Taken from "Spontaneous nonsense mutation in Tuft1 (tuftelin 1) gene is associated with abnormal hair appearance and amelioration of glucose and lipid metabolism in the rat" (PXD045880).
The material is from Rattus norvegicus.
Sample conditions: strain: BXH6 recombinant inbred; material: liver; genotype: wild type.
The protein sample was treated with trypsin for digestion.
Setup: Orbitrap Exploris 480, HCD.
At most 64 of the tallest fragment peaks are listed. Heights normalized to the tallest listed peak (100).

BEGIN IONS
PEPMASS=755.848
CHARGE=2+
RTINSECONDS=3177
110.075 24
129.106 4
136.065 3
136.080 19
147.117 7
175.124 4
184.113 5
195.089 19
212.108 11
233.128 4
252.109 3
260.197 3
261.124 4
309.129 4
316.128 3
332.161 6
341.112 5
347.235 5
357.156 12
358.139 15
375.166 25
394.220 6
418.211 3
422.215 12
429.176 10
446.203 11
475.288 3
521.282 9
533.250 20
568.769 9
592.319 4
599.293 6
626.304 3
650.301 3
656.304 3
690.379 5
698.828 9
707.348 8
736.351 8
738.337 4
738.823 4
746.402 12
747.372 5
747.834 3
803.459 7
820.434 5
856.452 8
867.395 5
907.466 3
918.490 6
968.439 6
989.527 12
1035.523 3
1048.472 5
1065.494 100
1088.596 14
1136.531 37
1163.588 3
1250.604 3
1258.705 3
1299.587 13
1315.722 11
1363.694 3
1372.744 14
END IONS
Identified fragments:
* 599.293 = y4
* 736.351 = y5
* 867.395 = y6
* 968.439 = y7
* 1065.494 = y8
* 533.250 = y8++
* 1136.531 = y9
* 568.769 = y9++
* 1299.587 = y10
* 650.301 = y10++
* 698.828 = y11++
* 375.166 = b3
* 446.203 = b4
* 1048.472 = y8-NH3
* 357.156 = b3-H2O
* 358.139 = b3-NH3
* 429.176 = b4-NH3
* 418.211 = a4
* 233.128 = int(PY-CO)
* 261.124 = int(PY)
* 332.161 = int(PYA)
Suggested sequence: NPYAPTMHFNYR - secure
Chemical formula: C69H95N19O18S
Calculated monoisotopic mass: 1509.6823 Da
Cleavages seen: 8 of 11
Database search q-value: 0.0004
From protein: Oxygen-dependent coproporphyrinogen-III oxidase, mitochondrial (Cpox, Q3B7D0)
Location: 240-251
Precursor neutral mass: 1509.681 Da
Order not fixed by the main ion series: F9-R12
Probably mixed in: HGGGIVADLSQQSLK (2+, m/z 755.41): b2 195.089, b3 252.109, y2 260.197, b4 309.129, b5 422.215, y4 475.288, b6 521.282, b7 592.319, y6 690.379, b8 707.348, y7 803.459, b9 820.434, b10 907.466, y8 918.490, y9 989.527, b11 1035.523, y10 1088.596, b13 1250.604, y12 1258.705, y13 1315.722, b14 1363.694, y14 1372.744